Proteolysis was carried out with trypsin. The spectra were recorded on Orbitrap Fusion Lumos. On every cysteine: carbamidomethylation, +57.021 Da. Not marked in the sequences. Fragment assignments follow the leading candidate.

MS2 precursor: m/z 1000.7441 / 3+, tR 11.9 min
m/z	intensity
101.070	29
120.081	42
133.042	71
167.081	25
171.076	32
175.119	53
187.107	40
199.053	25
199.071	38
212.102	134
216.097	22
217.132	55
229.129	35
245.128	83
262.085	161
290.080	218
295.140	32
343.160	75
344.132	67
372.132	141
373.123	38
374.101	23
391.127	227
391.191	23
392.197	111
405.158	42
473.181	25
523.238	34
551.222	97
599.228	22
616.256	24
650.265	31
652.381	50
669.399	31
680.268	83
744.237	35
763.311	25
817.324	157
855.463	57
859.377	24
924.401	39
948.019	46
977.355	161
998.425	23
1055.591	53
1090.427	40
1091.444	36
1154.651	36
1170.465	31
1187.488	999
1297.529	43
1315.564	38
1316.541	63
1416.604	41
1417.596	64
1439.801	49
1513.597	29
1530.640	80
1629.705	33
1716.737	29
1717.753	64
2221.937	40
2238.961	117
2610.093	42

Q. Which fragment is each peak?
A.
y(1) 175.12
y(3) 391.19
y(4) 551.22
y(5) 680.27
y(6) 817.32
y(7) 977.36
y(9) 1187.49
y(11) 1416.60
y(12) 1530.64
y(13) 1629.71
y(14) 1716.74
y(15) 2+ 924.40
y(18) 2238.96
y(21) 2610.09
b(2) 290.08
b(3) 391.13
y(9)-NH3 1170.47
y(10)-H2O 1297.53
y(18)-NH3 2221.94
b(6)-H2O 744.24
a(1) 133.04
a(2) 262.09
int. SV 187.11
int. PN 212.10
int. NT 216.10
int. PF-CO 217.13
int. PF 245.13
int. PNC 372.13
int. PFF 392.20
int. CPF 405.16
int. TPNC 473.18
int. PFFM 523.24
int. PNCPF 616.26
Imm-Q 101.07
Imm-F 120.08
y(11) isotope 1417.60

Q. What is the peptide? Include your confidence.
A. CETPNCPFFMSVNTQPLCHECSER [0.99]

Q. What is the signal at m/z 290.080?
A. m/z 290.080 is assigned as b(2), that is, the first 2 residues (CE), charge 1+.